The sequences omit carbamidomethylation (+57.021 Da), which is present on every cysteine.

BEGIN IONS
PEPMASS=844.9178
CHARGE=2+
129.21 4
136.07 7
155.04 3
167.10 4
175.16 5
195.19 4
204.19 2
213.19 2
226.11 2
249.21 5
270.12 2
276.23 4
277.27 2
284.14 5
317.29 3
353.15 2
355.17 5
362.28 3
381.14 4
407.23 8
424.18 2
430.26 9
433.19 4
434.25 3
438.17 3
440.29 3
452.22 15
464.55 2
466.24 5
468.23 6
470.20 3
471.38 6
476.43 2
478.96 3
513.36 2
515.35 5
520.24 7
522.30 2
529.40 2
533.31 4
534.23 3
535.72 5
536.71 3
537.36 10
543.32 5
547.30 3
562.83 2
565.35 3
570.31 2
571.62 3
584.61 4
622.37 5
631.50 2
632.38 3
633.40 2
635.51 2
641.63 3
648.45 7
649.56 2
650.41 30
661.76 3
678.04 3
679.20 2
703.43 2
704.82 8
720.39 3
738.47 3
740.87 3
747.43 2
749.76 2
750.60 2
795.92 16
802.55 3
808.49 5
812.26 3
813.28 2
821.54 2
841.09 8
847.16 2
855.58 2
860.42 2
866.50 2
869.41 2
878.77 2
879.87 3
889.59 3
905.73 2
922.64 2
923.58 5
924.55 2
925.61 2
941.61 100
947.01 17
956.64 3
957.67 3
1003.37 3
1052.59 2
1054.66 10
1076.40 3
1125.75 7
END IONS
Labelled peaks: 204.19 (y(2) +GK); 362.28 (y(4) +GT); 433.19 (y(5) +A); 648.45 (y(7) +SQ); 941.61 (y(10) +PPV); 1054.66 (y(11) +L); 1125.75 (y(12) +A); 129.21 (y(1)-H2O); 923.58 (y(10)-H2O); 466.24 (b(5)-H3PO4); 537.36 (b(6)-H3PO4); 650.41 (b(7)-H3PO4); 407.23 (a(4)); 720.39 (a(7)); 795.92 (parent-H3PO4++); 649.56 (y(7) isotope)
Match: LS(+79.97)PGEALPPVSQAGTGK
Posterior probability: 99%
Chemical formula: C70H118N19O27P | Explained intensity: 42% | Bonds covered: 7 of 16 | Order taken from the database: L1-E5, P8-V10, S11-Q12, G14-T15, G16-K17

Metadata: Sample from Homo sapiens. The sample: material: fresh frozen brain tissue; clinical group: glioblastoma multiforme. Spectra were acquired on Orbitrap Fusion Lumos. Fragment tolerance: 0.5 m/z.